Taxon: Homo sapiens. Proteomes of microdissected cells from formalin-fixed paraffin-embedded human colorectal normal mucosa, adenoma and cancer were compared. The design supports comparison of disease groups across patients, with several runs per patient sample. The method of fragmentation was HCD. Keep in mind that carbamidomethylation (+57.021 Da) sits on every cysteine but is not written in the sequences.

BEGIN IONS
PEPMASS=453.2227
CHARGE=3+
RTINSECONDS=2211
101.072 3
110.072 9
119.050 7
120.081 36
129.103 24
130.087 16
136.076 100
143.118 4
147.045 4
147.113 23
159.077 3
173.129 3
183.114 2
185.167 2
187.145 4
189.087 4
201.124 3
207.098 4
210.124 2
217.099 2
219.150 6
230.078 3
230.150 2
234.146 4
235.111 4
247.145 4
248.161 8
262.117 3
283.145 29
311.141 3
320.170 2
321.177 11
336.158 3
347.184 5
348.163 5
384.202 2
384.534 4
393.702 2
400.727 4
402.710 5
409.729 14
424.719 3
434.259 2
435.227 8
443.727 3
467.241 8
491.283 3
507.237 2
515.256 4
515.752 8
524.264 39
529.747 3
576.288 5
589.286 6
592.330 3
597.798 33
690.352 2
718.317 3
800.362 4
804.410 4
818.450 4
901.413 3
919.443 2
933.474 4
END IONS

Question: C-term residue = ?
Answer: Lysine, i.e. K.

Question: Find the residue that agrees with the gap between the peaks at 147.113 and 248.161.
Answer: A gap of 101.048 fits threonine (T), residue mass 101.048.

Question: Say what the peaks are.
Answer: 147.113 y1 | 248.161 y2 | 818.450 y7 | 409.729 y7++ | 933.474 y8 | 467.241 y8++ | 524.264 y9++ | 597.798 y10++ | 311.141 b2 | 129.103 y1-H2O | 130.087 y1-NH3 | 230.150 y2-H2O | 400.727 y7-H2O++ | 515.256 y9-H2O++ | 515.752 y9-NH3++ | 589.286 y10-NH3++ | 283.145 a2 | 230.078 int ND | 262.117 int FN | 101.072 Q immonium | 120.081 F immonium | 136.076 Y immonium

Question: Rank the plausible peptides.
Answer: YFNDSQRQATK
Conf.: 0.99

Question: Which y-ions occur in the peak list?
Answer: y1, y2, y7, y8, y9 and y10.

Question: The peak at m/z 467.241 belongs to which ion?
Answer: At m/z 467.241 the ion is y8++, which denotes the last 8 residues (DSQRQATK), charge 2+.

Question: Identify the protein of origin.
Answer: Heat shock-related 70 kDa protein 2 (HSPA2, P54652), residues 150 to 160; it is shared, with other genes numbering 6.

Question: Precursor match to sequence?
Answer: The m/z should be 453.2214 in theory, so the error is +3.0 ppm.